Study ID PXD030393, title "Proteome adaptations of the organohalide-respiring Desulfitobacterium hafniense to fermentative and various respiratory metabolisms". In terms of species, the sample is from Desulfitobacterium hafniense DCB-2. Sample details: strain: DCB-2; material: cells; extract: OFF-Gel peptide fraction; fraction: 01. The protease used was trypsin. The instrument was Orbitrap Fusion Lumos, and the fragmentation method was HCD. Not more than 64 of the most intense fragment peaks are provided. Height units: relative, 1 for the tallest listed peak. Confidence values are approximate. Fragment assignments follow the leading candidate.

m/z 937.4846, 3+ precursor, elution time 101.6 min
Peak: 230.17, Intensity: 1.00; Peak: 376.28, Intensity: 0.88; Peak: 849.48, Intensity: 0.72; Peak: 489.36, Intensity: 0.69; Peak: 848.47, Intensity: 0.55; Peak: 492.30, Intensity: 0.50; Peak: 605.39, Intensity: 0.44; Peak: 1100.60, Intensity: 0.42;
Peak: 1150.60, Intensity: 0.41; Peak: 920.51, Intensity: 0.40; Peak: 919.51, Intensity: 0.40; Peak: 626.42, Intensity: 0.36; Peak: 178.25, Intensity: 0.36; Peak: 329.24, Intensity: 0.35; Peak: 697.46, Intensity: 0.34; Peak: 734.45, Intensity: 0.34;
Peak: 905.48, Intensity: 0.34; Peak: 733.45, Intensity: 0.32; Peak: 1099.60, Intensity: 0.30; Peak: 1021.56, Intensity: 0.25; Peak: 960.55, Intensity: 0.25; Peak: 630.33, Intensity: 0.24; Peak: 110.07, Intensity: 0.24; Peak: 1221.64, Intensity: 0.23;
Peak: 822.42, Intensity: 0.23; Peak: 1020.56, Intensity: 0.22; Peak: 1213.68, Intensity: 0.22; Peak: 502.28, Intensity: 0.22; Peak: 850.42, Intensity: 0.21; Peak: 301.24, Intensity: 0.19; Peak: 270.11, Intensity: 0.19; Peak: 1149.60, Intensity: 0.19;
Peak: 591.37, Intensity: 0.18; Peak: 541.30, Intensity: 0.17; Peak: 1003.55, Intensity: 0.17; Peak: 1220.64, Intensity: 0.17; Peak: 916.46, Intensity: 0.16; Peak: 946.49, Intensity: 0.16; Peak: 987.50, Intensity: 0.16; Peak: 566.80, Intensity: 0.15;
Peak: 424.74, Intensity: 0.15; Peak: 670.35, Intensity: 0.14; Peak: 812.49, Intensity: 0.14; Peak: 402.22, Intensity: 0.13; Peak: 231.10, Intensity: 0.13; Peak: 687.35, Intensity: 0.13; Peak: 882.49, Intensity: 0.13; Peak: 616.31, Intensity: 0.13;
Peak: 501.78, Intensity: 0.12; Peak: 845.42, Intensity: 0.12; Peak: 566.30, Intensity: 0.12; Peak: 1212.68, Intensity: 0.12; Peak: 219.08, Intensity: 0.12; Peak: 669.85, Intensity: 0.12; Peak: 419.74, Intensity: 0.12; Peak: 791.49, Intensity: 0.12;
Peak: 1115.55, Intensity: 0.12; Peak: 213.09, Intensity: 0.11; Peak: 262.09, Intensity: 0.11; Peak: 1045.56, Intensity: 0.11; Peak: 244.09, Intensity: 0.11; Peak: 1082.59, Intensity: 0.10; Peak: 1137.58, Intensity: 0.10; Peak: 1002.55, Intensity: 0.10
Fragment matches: 376.28 (y1), 591.37 (y3), 791.49 (y5), 616.31 (b4), 845.42 (b6), 916.46 (b7), 987.50 (b8), 1115.55 (b9), 230.17 (tag ion)
Best candidate: (tmt)-DAAEQTAAQAGNWEYALTVTNK(tmt)
Certainty: 90%
Calculated monoisotopic mass: 2809.4288 Da
Intensity explained: 18%
Bonds covered: 8 of 21
Observed mass: 2809.432 Da
Residues whose order the peaks leave open: D1-E4, Q5-T6, A10-L17, T18-V19, T20-N21